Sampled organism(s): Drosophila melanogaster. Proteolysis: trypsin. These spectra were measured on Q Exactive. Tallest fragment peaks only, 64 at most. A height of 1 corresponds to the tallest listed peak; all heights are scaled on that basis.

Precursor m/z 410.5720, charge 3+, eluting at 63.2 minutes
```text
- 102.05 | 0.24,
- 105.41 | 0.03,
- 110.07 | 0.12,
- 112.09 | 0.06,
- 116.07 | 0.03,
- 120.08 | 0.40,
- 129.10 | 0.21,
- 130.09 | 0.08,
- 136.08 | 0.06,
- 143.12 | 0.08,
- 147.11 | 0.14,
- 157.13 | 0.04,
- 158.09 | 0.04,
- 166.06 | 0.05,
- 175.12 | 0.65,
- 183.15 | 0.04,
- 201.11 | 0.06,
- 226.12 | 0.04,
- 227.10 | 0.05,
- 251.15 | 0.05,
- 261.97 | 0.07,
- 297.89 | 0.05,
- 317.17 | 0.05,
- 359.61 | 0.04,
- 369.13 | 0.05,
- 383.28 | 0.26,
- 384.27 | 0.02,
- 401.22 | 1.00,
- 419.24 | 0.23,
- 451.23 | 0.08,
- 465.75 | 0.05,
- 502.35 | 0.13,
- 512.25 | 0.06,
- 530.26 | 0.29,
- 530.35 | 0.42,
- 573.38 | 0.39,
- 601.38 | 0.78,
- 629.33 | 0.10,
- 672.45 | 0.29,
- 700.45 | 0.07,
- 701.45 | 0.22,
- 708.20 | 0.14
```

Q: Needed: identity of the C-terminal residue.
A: Arginine, R.

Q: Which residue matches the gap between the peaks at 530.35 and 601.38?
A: Gap: 71.03 | Match: alanine (A) | Residue mass: 71.04

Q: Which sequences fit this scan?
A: {"RLLFAVEPER": "confident"}

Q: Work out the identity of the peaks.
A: 102.05 = E immonium, 112.09 = R-NH3 immonium, 120.08 = F immonium, 158.09 = y(1)-NH3, 175.12 = y(1), 201.11 = y(3)++, 227.10 = internal EP, 383.28 = b(3), 401.22 = y(3), 502.35 = a(4), 512.25 = y(4)-H2O, 530.26 = y(4), 530.35 = b(4), 573.38 = a(5), 601.38 = b(5), 629.33 = y(5), 672.45 = a(6), 700.45 = b(6)